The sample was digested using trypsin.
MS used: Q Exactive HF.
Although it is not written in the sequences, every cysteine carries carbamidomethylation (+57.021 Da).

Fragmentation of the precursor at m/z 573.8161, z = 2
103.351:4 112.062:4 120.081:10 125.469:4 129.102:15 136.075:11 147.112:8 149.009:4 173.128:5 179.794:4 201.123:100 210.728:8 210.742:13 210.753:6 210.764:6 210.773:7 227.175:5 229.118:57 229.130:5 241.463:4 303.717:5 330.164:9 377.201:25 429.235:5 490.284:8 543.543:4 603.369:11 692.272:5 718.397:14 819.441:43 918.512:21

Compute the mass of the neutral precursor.
With 1.00728 as the proton mass, (m/z − 1.00728) × 2 = 1145.618 Da.

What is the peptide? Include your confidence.
DLVTDLLTEK
Certainty: very high
Could also be: none in contention

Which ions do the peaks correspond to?
m/z 201.123: a2+
m/z 229.118: b2+
m/z 819.441: y7+
m/z 377.201: y3+
m/z 918.512: y8+
m/z 129.102: y1-H2O+
m/z 718.397: y6+
m/z 603.369: y5+
m/z 330.164: internal TDL
m/z 147.112: y1+
m/z 490.284: y4+
m/z 429.235: b4+
m/z 227.175: internal LL